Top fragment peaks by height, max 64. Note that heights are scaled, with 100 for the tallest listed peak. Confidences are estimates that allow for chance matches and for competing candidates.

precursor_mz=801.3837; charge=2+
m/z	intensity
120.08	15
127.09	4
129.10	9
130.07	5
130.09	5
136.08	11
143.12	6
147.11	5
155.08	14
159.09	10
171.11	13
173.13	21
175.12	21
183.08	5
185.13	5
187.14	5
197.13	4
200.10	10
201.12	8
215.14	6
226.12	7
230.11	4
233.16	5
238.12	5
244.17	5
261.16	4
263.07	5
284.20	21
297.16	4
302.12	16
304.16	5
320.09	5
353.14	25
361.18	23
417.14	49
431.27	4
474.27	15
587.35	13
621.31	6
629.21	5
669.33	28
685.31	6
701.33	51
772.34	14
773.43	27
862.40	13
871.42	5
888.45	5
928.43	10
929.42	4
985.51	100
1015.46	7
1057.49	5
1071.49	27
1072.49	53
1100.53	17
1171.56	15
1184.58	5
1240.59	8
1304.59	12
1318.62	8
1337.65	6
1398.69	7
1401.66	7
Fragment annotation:
175.12: y1 +R
304.16: y2 +E
361.18: y3 +G
474.27: y4 +I
587.35: y5 +L
773.43: y6 +W
888.45: y7 +D
985.51: y8 +P
1100.53: y9 +D
1304.59: y11 +GM(+15.99)
1401.66: y12 +P
701.33: y12++
201.12: b2 +SL
871.42: y7-NH3
1240.59: y11-CH4SO
1337.65: y12-CH4SO
669.33: y12-CH4SO++
173.13: a2
127.09: internal PG-CO
143.12: internal IG-CO
155.08: internal PG
171.11: internal IG
263.07: internal M(+15.99)D
284.20: internal LIG
302.12: internal PGM(+15.99)
320.09: internal GM(+15.99)D
417.14: internal PGM(+15.99)D
159.09: imm W
Leading candidate: SLPGM(+15.99)DPDWLIGER
Certainty: 99%
Not ruled out: n/a
Calculated mass: 1600.7555 Da
Mass error: -1.7 ppm
Bond coverage: 11 of 13
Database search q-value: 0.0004
Protein match: Endophilin-B2 (Sh3glb2, Q8R3V5)
Residues: 371-384
Organism: Mus musculus
Precursor neutral mass: 1600.753 Da
Order taken from the database: S1-L2, G4-M5

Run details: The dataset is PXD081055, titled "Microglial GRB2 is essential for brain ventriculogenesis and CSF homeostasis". Taxon: Mus musculus. Recorded for this sample: material: whole brain; genotype: wild type (Grb2 fl/fl control). The enzyme used for digestion was trypsin. Instrument: Q Exactive Plus; fragmentation: HCD.